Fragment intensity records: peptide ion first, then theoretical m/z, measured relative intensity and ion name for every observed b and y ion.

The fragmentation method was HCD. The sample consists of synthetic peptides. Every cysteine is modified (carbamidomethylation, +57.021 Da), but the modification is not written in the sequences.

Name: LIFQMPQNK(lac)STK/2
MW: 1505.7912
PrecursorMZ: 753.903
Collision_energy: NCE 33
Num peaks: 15
147.113 57 y1
227.175 293 b2
248.160 24 y2
335.193 39 y3
374.244 52 b3
437.735 59 y7^2+
502.302 57 b4
503.255 18 y8^2+
535.309 31 y4
649.352 92 y5
777.410 51 y6
874.463 999 y7
1005.503 300 y8
1133.562 83 y9
1280.630 132 y10

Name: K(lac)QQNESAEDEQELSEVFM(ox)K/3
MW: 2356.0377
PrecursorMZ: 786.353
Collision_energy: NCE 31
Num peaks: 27
147.113 819 y1
294.148 527 y2
329.182 407 b2
350.667 42 b5^2+
394.183 59 b6^2+
441.217 992 y3
457.241 325 b3
540.285 440 y4
571.283 422 b4
616.257 45 b10^2+
628.297 117 y10^2+
669.328 220 y5
680.287 81 b11^2+
685.811 209 y11^2+
700.326 746 b5
744.808 89 b12^2+
756.360 999 y6
844.866 14 b14^2+
858.395 522 b7
869.444 233 y7
987.438 135 b8
998.486 267 y8
1102.465 206 b9
1126.545 122 y9
1255.588 16 y10
1370.614 9 y11
1488.609 59 b12

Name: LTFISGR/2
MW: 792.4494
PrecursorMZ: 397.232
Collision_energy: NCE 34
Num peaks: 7
175.119 999 y1
215.139 802 b2
232.140 392 y2
319.172 190 y3
432.257 219 y4
579.325 355 y5
680.373 184 y6

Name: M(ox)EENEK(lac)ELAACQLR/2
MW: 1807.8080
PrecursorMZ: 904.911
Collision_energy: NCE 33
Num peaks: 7
175.119 999 y1
277.085 692 b2
288.203 423 y2
406.128 786 b3
416.262 246 y3
520.171 255 b4
649.213 426 b5

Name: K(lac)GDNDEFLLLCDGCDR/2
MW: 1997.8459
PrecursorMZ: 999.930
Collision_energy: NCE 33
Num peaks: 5
175.119 999 y1
258.145 85 b2
290.146 324 y2
373.172 67 b3
991.437 69 b8

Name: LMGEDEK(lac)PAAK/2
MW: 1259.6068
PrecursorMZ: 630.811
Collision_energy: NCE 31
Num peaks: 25
147.113 83 y1
218.150 199 y2
245.132 276 b2
289.187 38 y3
302.153 134 b3
358.203 1 y6^2+
386.240 845 y4
415.716 24 y7^2+
431.196 24 b4
480.238 2 y8^2+
508.748 31 y9^2+
522.239 5 b9^2+
546.223 6 b5
574.269 65 y10^2+
586.356 206 y5
675.265 6 b6
715.398 134 y6
830.425 308 y7
875.382 12 b7
959.468 85 y8
972.434 9 b8
1016.490 999 y9
1043.471 1 b9
1114.509 2 b10
1147.530 147 y10

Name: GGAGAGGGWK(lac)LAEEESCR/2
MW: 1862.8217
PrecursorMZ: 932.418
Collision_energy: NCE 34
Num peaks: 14
175.119 667 y1
186.087 308 b3
243.109 502 b4
314.146 326 b5
371.167 89 b6
428.189 69 b7
485.210 116 b8
671.290 176 b9
871.406 200 b10
984.490 113 b11
1436.647 863 y11
1493.669 800 y12
1550.690 999 y13
1678.749 149 y15

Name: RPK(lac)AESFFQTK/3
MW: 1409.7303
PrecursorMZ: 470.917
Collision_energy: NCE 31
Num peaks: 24
147.113 196 y1
227.642 952 b3^2+
248.160 431 y2
254.161 571 b2
262.147 145 y4^2+
263.161 95 b4^2+
327.682 93 b5^2+
335.682 125 y5^2+
371.198 82 b6^2+
376.219 189 y3
379.198 24 y6^2+
444.732 4 b7^2+
454.277 599 b3
518.267 12 b8^2+
523.287 999 y4
525.314 835 b4
579.295 16 y9^2+
654.357 502 b5
670.356 370 y5
741.389 355 b6
757.388 552 y6
886.430 79 y7
888.457 64 b7
957.468 23 y8

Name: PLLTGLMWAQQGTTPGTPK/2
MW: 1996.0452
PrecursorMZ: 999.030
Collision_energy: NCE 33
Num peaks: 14
147.113 261 y1
211.144 788 b2
244.166 999 y2
324.228 195 b3
425.276 62 b4
482.297 160 b5
499.287 567 y5
595.381 181 b6
726.422 76 b7
758.404 136 y8
1014.521 105 y10
1085.559 238 y11
1271.638 204 y12
1402.678 184 y13